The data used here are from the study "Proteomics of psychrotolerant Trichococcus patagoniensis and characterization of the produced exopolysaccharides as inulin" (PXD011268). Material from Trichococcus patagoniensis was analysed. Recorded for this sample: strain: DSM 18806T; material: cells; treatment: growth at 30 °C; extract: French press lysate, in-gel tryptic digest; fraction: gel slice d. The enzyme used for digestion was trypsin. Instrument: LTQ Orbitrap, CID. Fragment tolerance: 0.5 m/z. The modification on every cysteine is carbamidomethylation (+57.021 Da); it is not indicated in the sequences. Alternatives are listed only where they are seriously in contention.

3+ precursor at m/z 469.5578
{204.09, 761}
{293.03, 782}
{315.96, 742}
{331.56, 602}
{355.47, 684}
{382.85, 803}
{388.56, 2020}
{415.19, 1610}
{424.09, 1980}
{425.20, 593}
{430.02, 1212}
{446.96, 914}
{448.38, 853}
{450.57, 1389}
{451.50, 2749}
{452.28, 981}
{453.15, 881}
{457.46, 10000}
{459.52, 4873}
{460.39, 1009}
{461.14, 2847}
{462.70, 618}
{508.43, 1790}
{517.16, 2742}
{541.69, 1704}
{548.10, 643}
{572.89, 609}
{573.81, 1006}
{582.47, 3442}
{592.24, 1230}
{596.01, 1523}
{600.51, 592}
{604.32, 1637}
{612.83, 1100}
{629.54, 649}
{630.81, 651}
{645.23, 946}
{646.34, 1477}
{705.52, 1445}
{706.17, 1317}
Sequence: EIMDAANNSGASVK
Confidence: 99%
PTMs: none; Calculated mass: 1405.6507 Da; Explained intensity: 29%; Cleavages seen: 7 of 13; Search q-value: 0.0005; Source protein: Small ribosomal subunit protein uS7 (rpsG, A0A2T5IPA7); Residues: 123-136; Organism: Trichococcus patagoniensis; Observed mass: 1405.652 Da; Order taken from the database: E1-I2, N8-S9, G10-K14
Peak identities:
331.56  y7++
388.56  y8++
424.09  y9++
459.52  y10++
461.14  y5
517.16  y11++
582.47  y12++